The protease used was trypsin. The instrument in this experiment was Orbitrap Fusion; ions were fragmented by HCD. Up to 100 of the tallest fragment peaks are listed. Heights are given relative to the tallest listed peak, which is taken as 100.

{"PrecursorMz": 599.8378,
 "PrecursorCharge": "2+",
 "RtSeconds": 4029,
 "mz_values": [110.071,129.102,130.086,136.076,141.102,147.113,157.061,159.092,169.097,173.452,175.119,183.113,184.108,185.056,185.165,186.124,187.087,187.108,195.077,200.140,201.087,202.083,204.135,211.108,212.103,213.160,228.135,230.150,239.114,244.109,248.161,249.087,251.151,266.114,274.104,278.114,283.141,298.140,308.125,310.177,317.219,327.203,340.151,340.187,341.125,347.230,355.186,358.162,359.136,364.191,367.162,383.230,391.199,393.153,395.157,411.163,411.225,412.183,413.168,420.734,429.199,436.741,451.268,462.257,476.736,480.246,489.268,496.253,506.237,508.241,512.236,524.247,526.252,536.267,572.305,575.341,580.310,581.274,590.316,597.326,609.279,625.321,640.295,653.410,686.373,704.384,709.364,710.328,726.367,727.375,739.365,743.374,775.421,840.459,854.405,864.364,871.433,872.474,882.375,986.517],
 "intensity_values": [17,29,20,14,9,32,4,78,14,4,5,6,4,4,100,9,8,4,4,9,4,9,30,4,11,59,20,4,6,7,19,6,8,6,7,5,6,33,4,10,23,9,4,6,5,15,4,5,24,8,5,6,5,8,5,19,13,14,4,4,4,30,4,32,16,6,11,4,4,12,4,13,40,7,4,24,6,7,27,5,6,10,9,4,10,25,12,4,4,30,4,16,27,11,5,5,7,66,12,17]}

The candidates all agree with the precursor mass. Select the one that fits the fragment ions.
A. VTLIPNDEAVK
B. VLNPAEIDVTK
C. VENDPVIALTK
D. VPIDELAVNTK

B. Count of matched b and y ions: 2 for A, 12 for B, 2 for C and 2 for D.

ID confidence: 0.99
Marked peaks: y1 (147.113), y2 (248.161), y3 (347.230), y4 (462.257), y5 (575.341), y6 (704.384), y7 (775.421), y8 (872.474), y8++ (436.741), y9 (986.517), b2 (213.160), b3 (327.203), y1-H2O (129.102), y1-NH3 (130.086), y2-H2O (230.150), y6-H2O (686.373), b3-NH3 (310.177), a2 (185.165), NPA internal (283.141), PAE internal (298.140), EID-H2O internal (340.151), EID internal (358.162), PAEI internal (411.225), NPAE internal (412.183), AEID internal (429.199), PAEID internal (526.252), PAEIDV internal (625.321)